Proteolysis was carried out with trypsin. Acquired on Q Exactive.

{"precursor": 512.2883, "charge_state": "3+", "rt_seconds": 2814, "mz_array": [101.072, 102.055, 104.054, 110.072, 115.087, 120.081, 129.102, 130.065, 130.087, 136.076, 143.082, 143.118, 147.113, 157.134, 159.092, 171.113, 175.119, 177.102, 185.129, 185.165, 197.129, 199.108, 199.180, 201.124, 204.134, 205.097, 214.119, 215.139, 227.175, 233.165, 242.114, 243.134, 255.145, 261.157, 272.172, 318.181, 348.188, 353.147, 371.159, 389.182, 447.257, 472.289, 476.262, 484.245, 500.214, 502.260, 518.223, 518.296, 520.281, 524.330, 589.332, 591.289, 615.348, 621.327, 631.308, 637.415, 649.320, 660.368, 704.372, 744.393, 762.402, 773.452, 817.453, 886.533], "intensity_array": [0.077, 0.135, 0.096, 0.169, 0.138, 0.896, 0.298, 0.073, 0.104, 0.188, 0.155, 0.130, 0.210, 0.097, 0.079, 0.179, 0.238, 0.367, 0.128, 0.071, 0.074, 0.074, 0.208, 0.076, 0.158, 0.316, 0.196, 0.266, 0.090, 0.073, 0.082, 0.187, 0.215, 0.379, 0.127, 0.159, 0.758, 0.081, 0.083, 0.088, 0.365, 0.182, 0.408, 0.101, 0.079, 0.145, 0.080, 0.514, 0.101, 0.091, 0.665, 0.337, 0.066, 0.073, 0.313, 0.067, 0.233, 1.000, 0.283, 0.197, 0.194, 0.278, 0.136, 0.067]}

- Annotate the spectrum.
  147.113 is y1 +K, 204.134 is y2 +G, 261.157 is y3 +G, 348.188 is y4 +S, 447.257 is y5 +V, 518.296 is y6 +A, 589.332 is y7 +A, 660.368 is y8 +A, 773.452 is y9 +I, 886.533 is y10 +L, 243.134 is b2 +IE, 649.320 is b6, 762.402 is b7 +L, 129.102 is y1-H2O, 130.087 is y1-NH3, 484.245 is b5-H2O, 631.308 is b6-H2O, 744.393 is b7-H2O, 215.139 is a2, 621.327 is a6, 115.087 is AA-CO internal, 143.082 is AA internal, 143.118 is AV-CO internal, 157.134 is IA-CO internal, 171.113 is AV internal, 185.129 is IA internal, 199.180 is LI-CO internal, 214.119 is AAA internal, 227.175 is LI internal, 102.055 is imm(E), 120.081 is imm(F)

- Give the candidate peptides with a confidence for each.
  IETGTFLIAAAVSGGK
ID confidence: high